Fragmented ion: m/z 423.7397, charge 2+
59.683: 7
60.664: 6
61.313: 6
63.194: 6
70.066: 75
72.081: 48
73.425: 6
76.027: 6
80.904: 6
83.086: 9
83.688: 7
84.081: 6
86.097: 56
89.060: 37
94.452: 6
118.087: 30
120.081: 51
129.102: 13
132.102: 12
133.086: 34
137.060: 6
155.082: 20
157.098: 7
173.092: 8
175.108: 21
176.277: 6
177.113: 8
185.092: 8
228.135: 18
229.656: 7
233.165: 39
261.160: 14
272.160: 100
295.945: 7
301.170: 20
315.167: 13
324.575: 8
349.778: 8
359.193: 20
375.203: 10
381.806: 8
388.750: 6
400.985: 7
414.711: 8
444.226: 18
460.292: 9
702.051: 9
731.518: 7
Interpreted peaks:
118.087,y1+ +V
175.108,y2+ +G
272.160,y3+ +P
359.193,y4+ +S
261.160,b2+ +FL
375.203,b4+ +GG
157.098,y2-H2O+
233.165,a2+
155.082,int PG
185.092,int SP
228.135,int LGG
315.167,int GGLS
70.066,imm(P)
72.081,imm(V)
86.097,imm(L/I)
120.081,imm(F)
Likeliest peptide: FLGGLSPGV
Estimated confidence: confident, 99%
PTMs: none
Formula: C40H63N9O11
Theoretical neutral mass: 845.4647 Da
Intensity explained: 62%
Bond coverage: 6 of 8
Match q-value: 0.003
Source protein: General transcription factor IIH subunit 4 (GTF2H4, Q92759)
Order not fixed by the main ion series: F1-L2

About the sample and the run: Organism of origin: Homo sapiens. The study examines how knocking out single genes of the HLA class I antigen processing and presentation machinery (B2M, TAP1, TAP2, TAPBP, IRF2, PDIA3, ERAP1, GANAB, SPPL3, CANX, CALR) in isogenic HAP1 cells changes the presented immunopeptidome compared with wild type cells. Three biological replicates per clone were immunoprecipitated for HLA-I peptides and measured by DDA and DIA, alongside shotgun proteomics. The sample: strain: HAP1; material: cultured cells; extract: HLA class I immunopeptides (W6/32 immunoprecipitation). The experiment did not involve protease digestion of the sample. How were the spectra acquired? On Q Exactive HF, using HCD.